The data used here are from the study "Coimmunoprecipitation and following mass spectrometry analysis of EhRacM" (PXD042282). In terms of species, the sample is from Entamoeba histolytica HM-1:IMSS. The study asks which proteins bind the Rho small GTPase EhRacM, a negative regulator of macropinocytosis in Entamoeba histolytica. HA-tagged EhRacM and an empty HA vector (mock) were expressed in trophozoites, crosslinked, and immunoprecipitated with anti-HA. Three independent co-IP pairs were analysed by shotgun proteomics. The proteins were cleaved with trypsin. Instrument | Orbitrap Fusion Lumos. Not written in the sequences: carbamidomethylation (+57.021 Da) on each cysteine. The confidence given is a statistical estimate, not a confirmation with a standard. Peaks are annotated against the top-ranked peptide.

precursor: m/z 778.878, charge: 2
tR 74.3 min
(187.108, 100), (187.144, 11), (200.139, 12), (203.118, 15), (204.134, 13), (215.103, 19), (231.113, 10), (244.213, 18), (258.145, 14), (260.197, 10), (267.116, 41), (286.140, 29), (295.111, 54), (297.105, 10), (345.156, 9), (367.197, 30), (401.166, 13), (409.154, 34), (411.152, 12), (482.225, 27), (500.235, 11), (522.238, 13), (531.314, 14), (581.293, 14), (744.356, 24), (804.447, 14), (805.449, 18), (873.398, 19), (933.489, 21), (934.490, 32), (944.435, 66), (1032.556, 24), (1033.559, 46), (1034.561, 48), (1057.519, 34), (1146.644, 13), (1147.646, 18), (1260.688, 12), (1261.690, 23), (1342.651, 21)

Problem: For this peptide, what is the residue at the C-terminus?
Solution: Lysine, i.e. K.

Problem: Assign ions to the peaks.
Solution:
- 204.134: y2 +GK
- 367.197: y3 +Y
- 482.225: y4 +D
- 581.293: y5 +V
- 744.356: y6 +Y
- 873.398: y7 +E
- 944.435: y8 +A
- 1057.519: y9 +I
- 1342.651: y12 +DGL
- 215.103: b2 +DV
- 500.235: b5 +DGL
- 187.108: a2
- 286.140: internal-DGL

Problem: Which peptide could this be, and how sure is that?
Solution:
1) DVDGLIAEYVDYGK (confidence 0.99)
Probable second peptide in the scan: M[Oxidation]FNIVESSVGDVLK, 2+, precursor 777.40. Ions: y2 260.197, b2 295.111, b3 409.154, b4 522.238, y5 531.314, y8 804.447, y9 933.489, y10 1032.556